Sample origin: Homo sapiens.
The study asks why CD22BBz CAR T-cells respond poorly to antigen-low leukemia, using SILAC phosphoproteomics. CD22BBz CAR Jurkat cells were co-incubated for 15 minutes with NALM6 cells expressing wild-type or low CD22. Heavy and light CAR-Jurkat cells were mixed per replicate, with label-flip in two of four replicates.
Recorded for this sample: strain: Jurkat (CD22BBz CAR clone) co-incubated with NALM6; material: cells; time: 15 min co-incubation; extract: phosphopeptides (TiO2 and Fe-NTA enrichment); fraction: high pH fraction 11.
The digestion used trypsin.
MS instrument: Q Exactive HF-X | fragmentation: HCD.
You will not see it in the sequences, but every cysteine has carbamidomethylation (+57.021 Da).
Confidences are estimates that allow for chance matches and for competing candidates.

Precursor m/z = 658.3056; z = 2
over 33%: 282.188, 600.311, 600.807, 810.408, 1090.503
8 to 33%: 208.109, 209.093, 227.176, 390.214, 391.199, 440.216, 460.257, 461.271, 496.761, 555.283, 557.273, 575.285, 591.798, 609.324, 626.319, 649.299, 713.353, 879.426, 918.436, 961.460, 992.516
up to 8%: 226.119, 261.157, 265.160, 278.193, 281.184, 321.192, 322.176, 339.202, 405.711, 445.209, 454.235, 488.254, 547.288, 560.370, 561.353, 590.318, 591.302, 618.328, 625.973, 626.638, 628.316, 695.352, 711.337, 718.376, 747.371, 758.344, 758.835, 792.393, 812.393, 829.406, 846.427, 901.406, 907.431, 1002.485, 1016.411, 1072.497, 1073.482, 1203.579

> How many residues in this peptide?
12 residues long.

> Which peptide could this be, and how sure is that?
1) QPLS(+79.97)PSATGDTR(+6.02) | 0.99

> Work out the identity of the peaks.
282.188: y2 | 810.408: y8 | 1090.503: y10 | 626.319: y6 | 649.299: precursor-H2O++ | 992.516: y10-H3PO4 | 555.283: y5 | 713.353: y7 | 209.093: b2-NH3 | 496.761: y10-H3PO4++ | 208.109: b2-H2O | 609.324: precursor-H3PO4++ | 879.426: y9-H3PO4 | 440.216: y9-H3PO4++ | 454.235: y4 | 1016.411: b10-H2O | 405.711: y8++ | 339.202: b3 | 792.393: y8-H2O | 695.352: y7-H2O | 265.160: y2-NH3 | 321.192: b3-H2O | 226.119: b2 | 322.176: b3-NH3

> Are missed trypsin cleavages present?
No site was missed.

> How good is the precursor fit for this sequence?
Theoretical m/z = 658.3029, thus error = +4.1 ppm.

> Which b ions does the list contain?
b2 and b3.

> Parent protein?
Protein KRBA1 (KRBA1, A5PL33), residues 352 to 363.